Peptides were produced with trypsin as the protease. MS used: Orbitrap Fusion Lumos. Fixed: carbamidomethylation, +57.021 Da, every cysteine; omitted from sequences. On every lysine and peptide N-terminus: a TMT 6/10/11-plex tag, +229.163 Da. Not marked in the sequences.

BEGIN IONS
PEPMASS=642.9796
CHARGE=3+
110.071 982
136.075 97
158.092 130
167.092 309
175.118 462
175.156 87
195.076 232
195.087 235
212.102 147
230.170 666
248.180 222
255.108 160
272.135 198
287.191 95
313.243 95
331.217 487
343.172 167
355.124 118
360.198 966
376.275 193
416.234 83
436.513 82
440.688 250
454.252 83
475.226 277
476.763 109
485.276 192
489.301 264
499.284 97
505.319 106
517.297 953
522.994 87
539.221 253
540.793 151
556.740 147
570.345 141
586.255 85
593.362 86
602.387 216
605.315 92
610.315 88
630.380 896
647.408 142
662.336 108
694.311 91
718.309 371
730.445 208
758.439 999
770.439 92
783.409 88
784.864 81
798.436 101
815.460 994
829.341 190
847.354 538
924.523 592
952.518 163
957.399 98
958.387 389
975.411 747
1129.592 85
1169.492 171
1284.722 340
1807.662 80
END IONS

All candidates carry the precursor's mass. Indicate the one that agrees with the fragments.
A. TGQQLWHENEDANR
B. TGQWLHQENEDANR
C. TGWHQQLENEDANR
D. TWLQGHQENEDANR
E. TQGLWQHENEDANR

Option D: TWLQGHQENEDANR. Tally of matched b and y ions: 9 for A, 14 for B, 9 for C, 18 for D and 11 for E.

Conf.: 0.99
Ion assignments:
110.07: Imm-H
158.09: y1-17
167.09: GH-28 internal
175.12: y1
195.09: GH internal
230.17: cleaved tag
272.14: y2-17
331.22: b1
343.17: y3-17
360.20: y3
475.23: y4
476.76: b6^2
489.30: a2
499.28: b2-18
517.30: b2
540.79: b7^2
556.74: y9^2
586.26: y5-18
602.39: a3
605.32: b8^2
630.38: b3
662.34: b9^2
718.31: y6
730.45: a4
758.44: b4
798.44: b5-17
815.46: b5
829.34: y7-18
847.35: y7
924.52: a6
952.52: b6
957.40: y8-18
958.39: y8-17
975.41: y8
1169.49: y10